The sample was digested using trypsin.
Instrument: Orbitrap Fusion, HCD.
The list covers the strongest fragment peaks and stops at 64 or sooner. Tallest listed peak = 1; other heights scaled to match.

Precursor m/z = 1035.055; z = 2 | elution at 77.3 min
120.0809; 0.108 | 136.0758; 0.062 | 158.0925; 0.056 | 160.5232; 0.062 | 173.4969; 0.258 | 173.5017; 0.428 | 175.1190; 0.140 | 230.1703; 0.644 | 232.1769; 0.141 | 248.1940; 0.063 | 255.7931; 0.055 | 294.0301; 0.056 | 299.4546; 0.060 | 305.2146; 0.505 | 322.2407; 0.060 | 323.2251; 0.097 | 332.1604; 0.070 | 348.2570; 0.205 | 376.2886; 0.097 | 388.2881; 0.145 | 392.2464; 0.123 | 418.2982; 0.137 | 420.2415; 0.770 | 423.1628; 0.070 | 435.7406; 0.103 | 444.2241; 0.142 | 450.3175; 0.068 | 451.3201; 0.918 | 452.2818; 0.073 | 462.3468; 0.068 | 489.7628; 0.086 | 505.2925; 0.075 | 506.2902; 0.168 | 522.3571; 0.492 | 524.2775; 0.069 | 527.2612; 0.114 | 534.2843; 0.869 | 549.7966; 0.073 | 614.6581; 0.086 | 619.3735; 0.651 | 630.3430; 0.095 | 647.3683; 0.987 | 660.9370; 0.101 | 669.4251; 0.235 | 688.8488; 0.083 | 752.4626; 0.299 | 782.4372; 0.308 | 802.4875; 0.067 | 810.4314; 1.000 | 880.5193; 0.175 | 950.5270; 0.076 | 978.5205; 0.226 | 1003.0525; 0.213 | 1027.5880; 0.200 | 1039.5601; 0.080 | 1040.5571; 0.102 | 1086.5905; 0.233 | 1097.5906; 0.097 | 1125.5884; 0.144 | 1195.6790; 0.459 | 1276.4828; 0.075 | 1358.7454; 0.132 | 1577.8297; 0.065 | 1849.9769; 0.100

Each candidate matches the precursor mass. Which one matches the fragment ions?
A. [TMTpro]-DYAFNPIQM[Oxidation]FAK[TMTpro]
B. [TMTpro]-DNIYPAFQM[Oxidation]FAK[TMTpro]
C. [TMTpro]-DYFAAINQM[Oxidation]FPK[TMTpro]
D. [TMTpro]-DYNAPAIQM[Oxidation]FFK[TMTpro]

It's B: [TMTpro]-DNIYPAFQM[Oxidation]FAK[TMTpro]. Matches (b and y ions) = 5 for A, 10 for B, 2 for C and 2 for D.

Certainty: 99%
Marked peaks:
451.32 → y1
522.36 → y2
669.43 → y3
630.34 → y8++
420.24 → b1
534.28 → b2
647.37 → b3
810.43 → b4
978.52 → b6
1125.59 → b7
752.46 → y4-CH4SO
880.52 → y5-CH4SO
1027.59 → y6-CH4SO
1195.68 → y8-CH4SO
1358.75 → y9-CH4SO
392.25 → a1
506.29 → a2
619.37 → a3
782.44 → a4
950.53 → a6
1097.59 → a7
1003.05 → precursor-CH4SO++
332.16 → internal YPA
444.22 → internal PAFQ
120.08 → imm(F)
136.08 → imm(Y)
305.21 → intact tag